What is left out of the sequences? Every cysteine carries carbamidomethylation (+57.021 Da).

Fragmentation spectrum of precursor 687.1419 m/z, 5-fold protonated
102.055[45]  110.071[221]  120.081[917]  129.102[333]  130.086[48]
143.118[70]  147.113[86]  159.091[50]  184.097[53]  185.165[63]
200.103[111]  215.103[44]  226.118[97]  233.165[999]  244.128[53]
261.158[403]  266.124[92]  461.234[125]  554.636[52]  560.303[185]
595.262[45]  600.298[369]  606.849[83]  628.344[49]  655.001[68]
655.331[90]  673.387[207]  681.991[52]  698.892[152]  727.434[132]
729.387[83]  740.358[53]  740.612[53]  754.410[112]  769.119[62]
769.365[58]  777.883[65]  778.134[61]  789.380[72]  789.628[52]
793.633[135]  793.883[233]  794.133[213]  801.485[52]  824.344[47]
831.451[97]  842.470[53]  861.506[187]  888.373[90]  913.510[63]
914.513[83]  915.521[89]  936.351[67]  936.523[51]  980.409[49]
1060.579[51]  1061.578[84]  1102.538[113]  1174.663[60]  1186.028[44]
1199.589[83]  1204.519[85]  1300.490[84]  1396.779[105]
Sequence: FIVDGWHEM(ox)DAENPLHQPSPSLNKLVAENK 0.90
Modified residues: oxidation on M9 | Formula: C152H231N41O48S | Monoisotopic mass: 3430.6616 Da | Error: +3.4 ppm | Share of listed intensity explained: 58% | Bond coverage: 12 of 29 | Measured neutral mass: 3430.673 Da
Peak labels: 233.165 a2, 120.081 Imm-F, 261.158 b2, 129.102 y1-H2O, 110.071 Imm-H, 673.387 y6, 560.303 y5, 698.892 y13^2+, 461.234 y4, 754.410 y14-NH3^2+, 1396.779 y13, 226.118 QP internal, 831.451 y15^2+, 266.124 HQ internal, 915.521 y8, 147.113 y1, 729.387 y20^3+, 606.849 y11^2+, 244.128 y2-NH3, 801.485 y7, 554.636 y15^3+, 936.523 y17^2+, 159.091 Imm-W, 130.086 y1-NH3, 102.055 Imm-E, 215.103 VD internal

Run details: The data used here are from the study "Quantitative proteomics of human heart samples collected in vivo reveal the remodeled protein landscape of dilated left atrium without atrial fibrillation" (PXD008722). The sample is from Homo sapiens. Recorded for this sample: material: right atrium biopsy; clinical group: mitral valve regurgitation; fraction: 4. enzyme=trypsin. Spectra were acquired by HCD fragmentation; the instrument was Q Exactive.